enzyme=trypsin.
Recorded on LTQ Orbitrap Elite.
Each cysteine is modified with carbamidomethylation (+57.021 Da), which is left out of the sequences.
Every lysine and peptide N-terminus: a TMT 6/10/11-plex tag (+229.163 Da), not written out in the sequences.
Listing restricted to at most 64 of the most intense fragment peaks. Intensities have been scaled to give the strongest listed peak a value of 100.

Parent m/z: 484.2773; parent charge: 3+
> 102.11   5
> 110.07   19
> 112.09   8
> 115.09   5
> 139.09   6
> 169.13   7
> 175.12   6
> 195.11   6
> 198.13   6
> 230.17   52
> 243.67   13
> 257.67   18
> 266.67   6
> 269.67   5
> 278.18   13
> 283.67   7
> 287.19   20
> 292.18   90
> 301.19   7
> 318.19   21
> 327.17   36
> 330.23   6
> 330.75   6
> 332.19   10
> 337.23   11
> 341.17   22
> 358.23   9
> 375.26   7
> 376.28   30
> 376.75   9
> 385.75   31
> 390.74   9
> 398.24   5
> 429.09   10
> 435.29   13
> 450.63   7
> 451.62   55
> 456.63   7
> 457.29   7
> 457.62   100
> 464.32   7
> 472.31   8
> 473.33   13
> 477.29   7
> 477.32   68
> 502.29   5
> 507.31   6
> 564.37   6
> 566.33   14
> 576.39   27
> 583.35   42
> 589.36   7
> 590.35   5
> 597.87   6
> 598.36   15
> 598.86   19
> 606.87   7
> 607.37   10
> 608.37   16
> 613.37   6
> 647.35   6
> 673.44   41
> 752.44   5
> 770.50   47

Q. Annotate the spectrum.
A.
m/z 376.28: y1
m/z 477.32: y2
m/z 576.39: y3
m/z 673.44: y4
m/z 337.23: y4 2+
m/z 770.50: y5
m/z 385.75: y5 2+
m/z 358.23: b1
m/z 257.67: b2 2+
m/z 341.17: b3 2+
m/z 376.75: y5-H2O 2+
m/z 583.35: b3-H3PO4
m/z 292.18: b3-H3PO4 2+
m/z 330.23: a1
m/z 451.62: parent-H3PO4 3+
m/z 195.11: int. PP
m/z 112.09: imm. R-NH3
m/z 230.17: tag ion

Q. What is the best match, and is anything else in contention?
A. QRS[+79.9663]PPVTK, confident

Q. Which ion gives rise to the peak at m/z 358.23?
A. That peak, m/z 358.23, is b1: the first residue (Q), charge 1+.